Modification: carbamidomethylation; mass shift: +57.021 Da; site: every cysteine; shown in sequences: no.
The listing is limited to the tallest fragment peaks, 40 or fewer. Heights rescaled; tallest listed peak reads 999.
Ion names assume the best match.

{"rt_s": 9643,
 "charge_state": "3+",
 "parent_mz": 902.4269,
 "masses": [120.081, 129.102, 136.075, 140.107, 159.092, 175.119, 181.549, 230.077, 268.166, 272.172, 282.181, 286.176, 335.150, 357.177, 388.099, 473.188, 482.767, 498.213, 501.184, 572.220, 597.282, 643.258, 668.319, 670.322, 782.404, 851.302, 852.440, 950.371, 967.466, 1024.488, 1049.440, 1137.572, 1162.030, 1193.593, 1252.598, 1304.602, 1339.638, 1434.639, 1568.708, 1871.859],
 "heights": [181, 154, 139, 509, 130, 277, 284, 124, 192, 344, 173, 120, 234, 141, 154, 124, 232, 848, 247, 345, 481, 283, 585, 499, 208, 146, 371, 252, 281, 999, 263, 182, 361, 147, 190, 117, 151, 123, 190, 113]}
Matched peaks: y1+ at 175.119, y2+ at 335.150, y3+ at 498.213, y4+ at 597.282, y5+ at 668.319, y6+ at 852.440, y7+ at 967.466, y8+ at 1024.488, y9+ at 1137.572, y10+ at 1252.598, b2+ at 230.077, b10+ at 1193.593, b13+ at 1568.708, PK(prop) internal at 282.181, GDK(prop) internal at 357.177, Imm-F at 120.081, Imm-Y at 136.075
ID: DNPK(prop)IVHAFDMEDLGDK(prop)AVYCR (0.90)
PTMs: propionylation on K4 and propionylation on K17
Molecular formula: C118H181N31O38S2
Calculated mass: 2704.2625 Da
Precursor mass error: -1.3 ppm
Matched intensity: 51%
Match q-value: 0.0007
Protein match: CDGSH iron-sulfur domain-containing protein 1 (CISD1, Q9NZ45)
Taxon: Homo sapiens
Order taken from the database: D1-N2, P3-D10, M11-E12

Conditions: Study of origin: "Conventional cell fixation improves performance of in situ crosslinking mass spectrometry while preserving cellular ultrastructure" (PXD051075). The study's record names Escherichia coli and Homo sapiens. The study tests whether pre-fixing cells with 4% formaldehyde, optionally followed by Triton X-100 permeabilization, preserves cell structure and improves in situ protein labeling and crosslinking for crosslinking mass spectrometry. These runs are monovalent NHS-ester labeling experiments in A549 lung carcinoma cells, comparing live cells with formaldehyde-fixed and fixed plus permeabilized cells, to measure the percent of the proteome labeled. Conditions of this sample: strain: A549; material: cells; treatment: no fixation; dose: 1 mM labeling reagent; time: 30 min labeling; medium: Ham's F-12K with 10% FBS. The protein sample was treated with trypsin for digestion. Fragmentation by HCD; spectra measured on Orbitrap Eclipse.